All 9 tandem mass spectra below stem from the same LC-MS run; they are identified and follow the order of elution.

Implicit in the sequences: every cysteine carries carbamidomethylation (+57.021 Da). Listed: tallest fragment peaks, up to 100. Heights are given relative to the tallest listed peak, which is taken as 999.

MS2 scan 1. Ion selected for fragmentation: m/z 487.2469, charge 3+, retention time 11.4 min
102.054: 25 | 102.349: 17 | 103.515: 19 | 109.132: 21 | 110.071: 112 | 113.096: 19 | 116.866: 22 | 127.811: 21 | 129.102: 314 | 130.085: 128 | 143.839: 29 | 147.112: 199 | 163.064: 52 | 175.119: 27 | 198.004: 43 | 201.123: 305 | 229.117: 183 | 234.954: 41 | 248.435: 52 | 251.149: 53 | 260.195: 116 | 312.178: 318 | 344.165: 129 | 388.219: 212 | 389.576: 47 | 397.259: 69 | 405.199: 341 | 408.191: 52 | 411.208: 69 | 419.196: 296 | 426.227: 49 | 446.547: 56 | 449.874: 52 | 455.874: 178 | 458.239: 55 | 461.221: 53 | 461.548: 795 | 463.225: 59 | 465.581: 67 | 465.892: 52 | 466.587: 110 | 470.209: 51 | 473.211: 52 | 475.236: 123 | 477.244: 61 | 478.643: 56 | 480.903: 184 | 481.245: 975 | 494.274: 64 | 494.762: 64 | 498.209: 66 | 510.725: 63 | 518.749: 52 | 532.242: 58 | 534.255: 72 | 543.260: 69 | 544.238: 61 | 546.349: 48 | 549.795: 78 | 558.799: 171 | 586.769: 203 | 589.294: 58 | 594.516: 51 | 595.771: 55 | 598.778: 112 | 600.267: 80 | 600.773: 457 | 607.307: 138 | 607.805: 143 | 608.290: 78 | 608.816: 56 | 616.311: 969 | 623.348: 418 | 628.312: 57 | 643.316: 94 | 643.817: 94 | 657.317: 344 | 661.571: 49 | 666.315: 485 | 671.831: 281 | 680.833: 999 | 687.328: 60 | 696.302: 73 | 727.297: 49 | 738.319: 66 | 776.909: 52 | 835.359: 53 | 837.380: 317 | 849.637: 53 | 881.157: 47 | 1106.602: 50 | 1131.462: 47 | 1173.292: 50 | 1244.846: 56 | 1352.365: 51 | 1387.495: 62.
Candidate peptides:
  VEDERAHPEHLK (99%)
What each peak is:
ion	m/z
immonium E	102.054
immonium H	110.071
y1-H2O	129.102
y1-NH3	130.085
y1	147.112
a2	201.123
b2	229.117
int HL	251.149
y2	260.195
y5++	312.178
y3	397.259
y10+++	411.208
b7++	419.196
int PEHL	477.244
precursor-H2O+++	481.245
y8++	494.274
b9++	532.242
y9-H2O++	549.795
y9++	558.799
b10++	600.773
y10-H2O++	607.307
y10-NH3++	607.805
y10++	616.311
y5	623.348
b11++	657.317
y11-H2O++	671.831
y11++	680.833
b7	837.380

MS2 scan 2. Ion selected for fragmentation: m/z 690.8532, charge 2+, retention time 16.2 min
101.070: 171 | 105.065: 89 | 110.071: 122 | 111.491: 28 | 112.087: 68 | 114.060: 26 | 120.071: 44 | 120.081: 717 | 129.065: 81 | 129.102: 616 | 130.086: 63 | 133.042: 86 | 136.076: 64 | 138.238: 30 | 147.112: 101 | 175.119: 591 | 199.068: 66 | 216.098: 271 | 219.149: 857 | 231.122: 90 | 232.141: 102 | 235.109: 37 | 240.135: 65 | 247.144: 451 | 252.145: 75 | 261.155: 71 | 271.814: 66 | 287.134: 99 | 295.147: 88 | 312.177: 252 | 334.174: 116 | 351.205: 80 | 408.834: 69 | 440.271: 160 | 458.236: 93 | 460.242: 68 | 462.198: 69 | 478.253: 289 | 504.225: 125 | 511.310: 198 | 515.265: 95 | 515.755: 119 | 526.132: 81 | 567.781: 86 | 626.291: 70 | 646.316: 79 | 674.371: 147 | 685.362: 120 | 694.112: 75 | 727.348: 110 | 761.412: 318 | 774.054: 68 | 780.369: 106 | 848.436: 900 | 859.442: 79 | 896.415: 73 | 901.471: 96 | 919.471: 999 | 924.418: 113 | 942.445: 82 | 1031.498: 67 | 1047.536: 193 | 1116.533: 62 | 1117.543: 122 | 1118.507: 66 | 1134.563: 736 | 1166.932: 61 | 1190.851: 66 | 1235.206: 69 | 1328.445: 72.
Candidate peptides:
  VFSQASSYAKHR (99%)
What each peak is:
ion	m/z
immonium Q	101.070
immonium H	110.071
immonium R-NH3	112.087
immonium F	120.081
immonium Y	136.076
y1	175.119
int SQ	216.098
a2	219.149
int FS	235.109
b2	247.144
int SQA	287.134
y2-NH3	295.147
y2	312.177
b3	334.174
y3	440.271
y8++	460.242
y4	511.310
b5-H2O	515.265
y9-NH3++	515.755
y10++	567.781
y5	674.371
y6	761.412
y7	848.436
y8-H2O	901.471
y8	919.471
b9-NH3	924.418
y9	1047.536
y10-NH3	1117.543
y10	1134.563

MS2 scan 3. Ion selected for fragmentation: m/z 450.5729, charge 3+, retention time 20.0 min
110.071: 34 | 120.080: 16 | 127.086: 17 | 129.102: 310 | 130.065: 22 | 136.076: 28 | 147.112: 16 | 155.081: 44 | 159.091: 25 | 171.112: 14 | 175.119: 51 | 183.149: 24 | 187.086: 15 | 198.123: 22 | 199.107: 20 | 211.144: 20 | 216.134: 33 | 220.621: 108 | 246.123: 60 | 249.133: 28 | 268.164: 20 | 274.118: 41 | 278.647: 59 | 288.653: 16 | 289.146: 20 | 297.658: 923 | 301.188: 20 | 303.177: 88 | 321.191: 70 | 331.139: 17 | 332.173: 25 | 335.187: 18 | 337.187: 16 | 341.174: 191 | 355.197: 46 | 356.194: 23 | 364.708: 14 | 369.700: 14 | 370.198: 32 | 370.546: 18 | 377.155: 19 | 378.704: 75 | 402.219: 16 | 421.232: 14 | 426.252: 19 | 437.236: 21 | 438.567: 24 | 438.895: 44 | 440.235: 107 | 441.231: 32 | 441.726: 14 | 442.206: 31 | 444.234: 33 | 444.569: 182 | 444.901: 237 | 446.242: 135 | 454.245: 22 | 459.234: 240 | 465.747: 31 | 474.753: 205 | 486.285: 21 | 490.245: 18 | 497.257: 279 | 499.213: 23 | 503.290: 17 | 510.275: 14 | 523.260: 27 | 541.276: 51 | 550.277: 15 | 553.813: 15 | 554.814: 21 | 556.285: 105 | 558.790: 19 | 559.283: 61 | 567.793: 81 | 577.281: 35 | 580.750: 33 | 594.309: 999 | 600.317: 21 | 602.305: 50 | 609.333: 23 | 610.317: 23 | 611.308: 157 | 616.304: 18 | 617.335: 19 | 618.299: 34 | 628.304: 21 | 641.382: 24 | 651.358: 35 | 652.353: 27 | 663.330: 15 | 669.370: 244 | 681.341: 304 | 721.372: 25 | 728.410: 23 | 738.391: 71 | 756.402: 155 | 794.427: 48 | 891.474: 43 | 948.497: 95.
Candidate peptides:
  KSWGPLSPGHQR (99%)
What each peak is:
ion	m/z
immonium H	110.071
int GP-CO	127.086
int GP	155.081
immonium W	159.091
y1	175.119
int PL-CO	183.149
b2-H2O	198.123
b2-NH3	199.107
int PL	211.144
b2	216.134
y3++	220.621
int SW-CO	246.123
y4++	249.133
int GPL	268.164
int SW	274.118
b5++	278.647
y5-NH3++	289.146
y5++	297.658
y2	303.177
int SWG	331.139
y6-H2O++	332.173
b6++	335.187
y6++	341.174
int GPLS	355.197
b7-H2O++	369.700
b7++	378.704
y8-H2O++	437.236
y3	440.235
b4-NH3	442.206
precursor-H2O+++	444.569
precursor-NH3+++	444.901
y8++	446.242
int WGPL	454.245
b4	459.234
y9-H2O++	465.747
y9++	474.753
y4	497.257
b5	556.285
y10-H2O++	558.790
y10-NH3++	559.283
y10++	567.793
y5-NH3	577.281
y5	594.309
y11-H2O++	602.305
y11++	611.308
b6-H2O	651.358
y6-H2O	663.330
b6	669.370
y6	681.341
a7	728.410
b7-H2O	738.391
b7	756.402
y7	794.427
y8	891.474
y9	948.497

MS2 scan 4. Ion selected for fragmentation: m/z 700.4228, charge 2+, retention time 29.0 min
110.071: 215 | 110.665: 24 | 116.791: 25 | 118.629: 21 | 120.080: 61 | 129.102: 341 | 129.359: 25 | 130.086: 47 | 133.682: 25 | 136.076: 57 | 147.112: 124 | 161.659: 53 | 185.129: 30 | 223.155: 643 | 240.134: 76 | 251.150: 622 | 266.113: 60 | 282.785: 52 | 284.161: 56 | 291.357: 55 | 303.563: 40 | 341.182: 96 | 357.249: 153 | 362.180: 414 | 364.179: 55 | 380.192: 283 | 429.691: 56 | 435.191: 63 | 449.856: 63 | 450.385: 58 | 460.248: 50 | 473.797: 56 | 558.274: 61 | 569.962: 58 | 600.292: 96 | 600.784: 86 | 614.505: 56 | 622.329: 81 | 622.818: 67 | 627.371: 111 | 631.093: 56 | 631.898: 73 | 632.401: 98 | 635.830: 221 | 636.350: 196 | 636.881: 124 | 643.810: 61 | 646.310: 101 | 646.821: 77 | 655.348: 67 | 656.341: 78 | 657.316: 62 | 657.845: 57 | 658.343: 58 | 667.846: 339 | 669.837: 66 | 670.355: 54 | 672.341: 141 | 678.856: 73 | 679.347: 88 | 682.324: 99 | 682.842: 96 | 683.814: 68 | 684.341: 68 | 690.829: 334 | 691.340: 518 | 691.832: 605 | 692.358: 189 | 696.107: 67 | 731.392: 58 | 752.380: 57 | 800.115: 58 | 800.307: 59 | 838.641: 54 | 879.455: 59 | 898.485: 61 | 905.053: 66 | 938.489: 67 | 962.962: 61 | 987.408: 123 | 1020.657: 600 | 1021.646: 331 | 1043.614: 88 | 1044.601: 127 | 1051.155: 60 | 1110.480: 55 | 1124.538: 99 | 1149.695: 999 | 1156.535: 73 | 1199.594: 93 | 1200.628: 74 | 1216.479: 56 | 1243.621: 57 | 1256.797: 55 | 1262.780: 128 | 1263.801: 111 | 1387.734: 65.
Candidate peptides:
  HIEPTLRPVPLK (90%)
What each peak is:
ion	m/z
immonium H	110.071
y1-H2O	129.102
y1-NH3	130.086
y1	147.112
a2	223.155
b2	251.150
y3	357.249
b3-H2O	362.180
b3	380.192
b11++	627.371
y11++	631.898
y11++ isotope	632.401
y9	1020.657
y10	1149.695
y11	1262.780

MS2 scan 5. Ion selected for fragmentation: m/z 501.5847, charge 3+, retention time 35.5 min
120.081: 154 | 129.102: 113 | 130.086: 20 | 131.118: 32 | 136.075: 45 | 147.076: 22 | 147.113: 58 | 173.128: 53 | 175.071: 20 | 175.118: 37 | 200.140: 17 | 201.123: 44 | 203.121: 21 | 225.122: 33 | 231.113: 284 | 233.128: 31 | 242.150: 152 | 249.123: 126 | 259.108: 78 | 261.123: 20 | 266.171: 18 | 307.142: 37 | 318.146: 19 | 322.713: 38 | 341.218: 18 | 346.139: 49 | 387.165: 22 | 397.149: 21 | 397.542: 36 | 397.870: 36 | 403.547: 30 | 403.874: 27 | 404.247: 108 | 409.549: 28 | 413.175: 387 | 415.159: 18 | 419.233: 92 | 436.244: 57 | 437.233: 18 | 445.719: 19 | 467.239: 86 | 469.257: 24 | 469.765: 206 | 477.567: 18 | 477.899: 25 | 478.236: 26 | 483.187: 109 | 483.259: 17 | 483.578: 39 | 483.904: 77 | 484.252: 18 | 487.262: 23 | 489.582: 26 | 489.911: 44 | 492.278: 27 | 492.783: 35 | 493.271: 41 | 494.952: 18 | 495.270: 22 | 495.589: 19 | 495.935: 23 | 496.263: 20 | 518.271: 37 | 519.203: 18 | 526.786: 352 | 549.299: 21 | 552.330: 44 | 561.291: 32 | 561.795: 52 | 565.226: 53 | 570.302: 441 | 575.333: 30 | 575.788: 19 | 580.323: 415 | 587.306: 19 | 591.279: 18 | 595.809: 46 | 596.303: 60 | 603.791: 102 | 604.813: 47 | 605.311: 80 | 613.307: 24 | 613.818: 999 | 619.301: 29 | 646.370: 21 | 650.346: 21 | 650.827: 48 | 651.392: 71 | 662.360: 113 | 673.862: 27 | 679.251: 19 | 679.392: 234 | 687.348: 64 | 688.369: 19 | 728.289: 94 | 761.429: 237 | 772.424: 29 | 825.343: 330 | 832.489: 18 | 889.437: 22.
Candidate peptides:
  EFSSNMYLSRLR (99%)
What each peak is:
ion	m/z
immonium F	120.081
immonium Y	136.075
y1	175.118
a2	249.123
b2-H2O	259.108
y4++	266.171
y5++	322.713
b3-H2O	346.139
y6++	404.247
y10+++	409.549
y7++	469.765
y8-NH3++	518.271
y8++	526.786
y9-H2O++	561.291
y9-NH3++	561.795
b5	565.226
y9++	570.302
y10-H2O++	604.813
y10-NH3++	605.311
y10++	613.818
y11++	687.348

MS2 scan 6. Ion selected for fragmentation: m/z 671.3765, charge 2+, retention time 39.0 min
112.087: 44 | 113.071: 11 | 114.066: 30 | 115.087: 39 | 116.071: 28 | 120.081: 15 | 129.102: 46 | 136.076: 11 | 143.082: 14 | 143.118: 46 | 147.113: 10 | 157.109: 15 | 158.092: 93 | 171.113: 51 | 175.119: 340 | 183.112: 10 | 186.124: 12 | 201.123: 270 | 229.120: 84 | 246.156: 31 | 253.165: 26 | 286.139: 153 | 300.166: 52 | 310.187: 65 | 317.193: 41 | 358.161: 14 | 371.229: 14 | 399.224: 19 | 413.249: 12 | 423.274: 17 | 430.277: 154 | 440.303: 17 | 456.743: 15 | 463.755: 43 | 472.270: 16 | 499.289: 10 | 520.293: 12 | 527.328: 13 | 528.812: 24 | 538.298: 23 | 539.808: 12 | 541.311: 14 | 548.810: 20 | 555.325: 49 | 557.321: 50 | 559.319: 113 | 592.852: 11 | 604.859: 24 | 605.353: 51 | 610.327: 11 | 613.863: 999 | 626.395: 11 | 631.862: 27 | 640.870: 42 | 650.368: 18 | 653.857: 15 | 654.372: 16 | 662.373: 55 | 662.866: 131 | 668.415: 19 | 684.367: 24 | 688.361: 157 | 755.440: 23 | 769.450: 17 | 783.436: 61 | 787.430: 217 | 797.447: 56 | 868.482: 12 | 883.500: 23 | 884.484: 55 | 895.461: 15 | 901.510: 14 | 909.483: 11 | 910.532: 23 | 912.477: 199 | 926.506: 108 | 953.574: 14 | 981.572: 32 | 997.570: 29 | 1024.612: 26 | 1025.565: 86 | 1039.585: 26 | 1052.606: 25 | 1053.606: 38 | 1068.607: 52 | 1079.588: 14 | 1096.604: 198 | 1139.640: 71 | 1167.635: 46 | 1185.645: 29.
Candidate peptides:
  DLGLRVEELAAR (99%)
What each peak is:
ion	m/z
immonium R-NH3	112.087
int AA-CO	115.087
int AA	143.082
int LG-CO	143.118
y1-H2O	157.109
y1-NH3	158.092
int LG	171.113
y1	175.119
a2	201.123
b2	229.120
y2	246.156
b3	286.139
y3-NH3	300.166
y3	317.193
int VEE	358.161
a4	371.229
b4	399.224
y4-NH3	413.249
y4	430.277
b8++	456.743
y8-NH3++	463.755
y8++	472.270
y9-NH3++	520.293
a5	527.328
y9++	528.812
b5-NH3	538.298
y5-H2O	541.311
b5	555.325
y10++	557.321
y5	559.319
y11-H2O++	604.859
y11-NH3++	605.353
y11++	613.863
precursor-H2O++	662.373
precursor-NH3++	662.866
y6	688.361
a7	755.440
b7	783.436
y7	787.430
a8	884.484
b8	912.477
y8-NH3	926.506
a9	997.570
b9	1025.565
y9-NH3	1039.585
a10	1068.607
b10	1096.604
a11	1139.640
b11	1167.635

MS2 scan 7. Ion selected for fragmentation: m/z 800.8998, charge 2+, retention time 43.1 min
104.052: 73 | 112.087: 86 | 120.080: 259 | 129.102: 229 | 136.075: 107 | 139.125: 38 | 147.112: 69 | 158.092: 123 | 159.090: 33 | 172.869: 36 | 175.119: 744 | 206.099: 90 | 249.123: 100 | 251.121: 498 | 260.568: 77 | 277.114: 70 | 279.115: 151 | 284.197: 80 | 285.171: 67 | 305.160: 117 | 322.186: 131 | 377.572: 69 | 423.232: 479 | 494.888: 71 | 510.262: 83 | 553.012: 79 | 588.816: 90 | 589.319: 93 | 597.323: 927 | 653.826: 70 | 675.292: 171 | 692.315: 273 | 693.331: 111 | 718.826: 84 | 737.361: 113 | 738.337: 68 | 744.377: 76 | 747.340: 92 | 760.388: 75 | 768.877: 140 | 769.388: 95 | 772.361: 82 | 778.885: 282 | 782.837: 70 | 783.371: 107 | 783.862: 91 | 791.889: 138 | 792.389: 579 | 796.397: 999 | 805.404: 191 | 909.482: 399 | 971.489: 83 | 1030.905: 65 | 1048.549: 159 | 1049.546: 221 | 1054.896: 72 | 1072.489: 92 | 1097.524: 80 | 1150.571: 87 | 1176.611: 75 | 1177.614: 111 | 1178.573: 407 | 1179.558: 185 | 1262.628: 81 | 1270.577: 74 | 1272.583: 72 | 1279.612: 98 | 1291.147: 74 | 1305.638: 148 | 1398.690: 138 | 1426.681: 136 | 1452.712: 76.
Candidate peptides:
  MFEQRLPFETFR (99%)
What each peak is:
ion	m/z
immonium M	104.052
immonium R-NH3	112.087
immonium F	120.080
y1-NH3	158.092
y1	175.119
int TF	249.123
a2	251.121
b2	279.115
y2-NH3	305.160
y2	322.186
y3	423.232
y9-NH3++	588.816
y9-NH3++ isotope	589.319
y9++	597.323
b5-NH3	675.292
b5	692.315
precursor-H2O++	791.889
precursor-NH3++	792.389
y6	796.397
b6	805.404
y7	909.482
y8-NH3	1048.549
a9	1150.571
y9-NH3	1176.611
b9	1178.573
b10	1279.612
a11	1398.690
b11	1426.681
y11-NH3	1452.712

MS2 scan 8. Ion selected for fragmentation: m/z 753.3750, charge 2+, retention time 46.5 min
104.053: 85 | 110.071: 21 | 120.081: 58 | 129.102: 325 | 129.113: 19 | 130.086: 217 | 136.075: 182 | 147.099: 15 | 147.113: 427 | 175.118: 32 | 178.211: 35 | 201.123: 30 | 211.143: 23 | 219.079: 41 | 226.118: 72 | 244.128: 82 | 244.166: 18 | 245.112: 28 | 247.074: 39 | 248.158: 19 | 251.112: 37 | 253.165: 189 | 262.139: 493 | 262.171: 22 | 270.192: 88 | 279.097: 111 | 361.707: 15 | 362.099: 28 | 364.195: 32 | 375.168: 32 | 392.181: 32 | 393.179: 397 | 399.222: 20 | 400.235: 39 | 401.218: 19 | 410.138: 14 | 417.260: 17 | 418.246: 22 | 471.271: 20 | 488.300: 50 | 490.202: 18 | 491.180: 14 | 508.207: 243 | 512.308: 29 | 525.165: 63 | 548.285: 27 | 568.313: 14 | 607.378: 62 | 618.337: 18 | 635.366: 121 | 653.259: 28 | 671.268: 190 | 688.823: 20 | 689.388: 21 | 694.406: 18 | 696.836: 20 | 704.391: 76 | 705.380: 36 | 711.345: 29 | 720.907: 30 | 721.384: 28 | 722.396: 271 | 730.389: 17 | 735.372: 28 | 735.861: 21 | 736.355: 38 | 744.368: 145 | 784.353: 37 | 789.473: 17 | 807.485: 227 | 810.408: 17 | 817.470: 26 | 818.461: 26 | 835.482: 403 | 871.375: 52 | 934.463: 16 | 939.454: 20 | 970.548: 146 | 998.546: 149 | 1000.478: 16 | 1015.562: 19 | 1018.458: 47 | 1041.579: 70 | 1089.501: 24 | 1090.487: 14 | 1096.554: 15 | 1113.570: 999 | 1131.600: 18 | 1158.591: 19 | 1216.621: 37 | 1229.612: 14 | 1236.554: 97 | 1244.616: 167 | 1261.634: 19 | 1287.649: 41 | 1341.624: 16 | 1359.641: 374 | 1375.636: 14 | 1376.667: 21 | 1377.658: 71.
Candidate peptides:
  LRFAFSIYDMDK (99%)
What each peak is:
ion	m/z
immonium M	104.053
immonium F	120.081
y1-H2O	129.102
immonium R	129.113
y1-NH3	130.086
immonium Y	136.075
y1	147.113
int SI	201.123
int DM-CO	219.079
y2-H2O	244.128
y2-NH3	245.112
int DM	247.074
b2-NH3	253.165
y2	262.139
b2	270.192
int YD	279.097
b6++	361.707
int DMD	362.099
y3-H2O	375.168
int IYD	392.181
y3	393.179
b3-NH3	400.235
int YDM	410.138
b3	417.260
b7++	418.246
b4-NH3	471.271
b4	488.300
y4-H2O	490.202
y4-NH3	491.180
y4	508.207
int YDMD	525.165
b9-H2O++	548.285
b5-NH3	618.337
b5	635.366
y5-H2O	653.259
y5	671.268
a6	694.406
y11++	696.836
b6-H2O	704.391
b6-NH3	705.380
b6	722.396
precursor-H2O++	744.368
y6	784.353
a7	807.485
b7-H2O	817.470
b7-NH3	818.461
b7	835.482
y7	871.375
a8	970.548
b8	998.546
y8	1018.458
y9	1089.501
b9-NH3	1096.554
b9	1113.570
a10	1216.621
y10	1236.554
b10	1244.616
b11-H2O	1341.624
b11	1359.641
y11-NH3	1375.636

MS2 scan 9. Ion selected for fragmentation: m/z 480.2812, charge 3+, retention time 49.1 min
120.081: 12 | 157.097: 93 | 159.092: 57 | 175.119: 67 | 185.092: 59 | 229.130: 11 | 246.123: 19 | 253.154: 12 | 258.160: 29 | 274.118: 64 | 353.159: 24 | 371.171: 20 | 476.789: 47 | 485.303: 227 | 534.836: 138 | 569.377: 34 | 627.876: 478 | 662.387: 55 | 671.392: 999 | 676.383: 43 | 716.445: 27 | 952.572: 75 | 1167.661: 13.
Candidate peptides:
  PSWVPRFPLLAR (99%)
What each peak is:
ion	m/z
immonium F	120.081
a2	157.097
immonium W	159.092
y1	175.119
b2	185.092
y2-NH3	229.130
int SW-CO	246.123
int SW	274.118
b3-H2O	353.159
b3	371.171
y8-NH3++	476.789
y8++	485.303
y9++	534.836
y5	569.377
y10++	627.876
y11-H2O++	662.387
y11++	671.392
y6	716.445
y8-NH3	952.572

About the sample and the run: The sample: run type: standard. Fragmentation technique: HCD. The sample consists of synthetic peptides.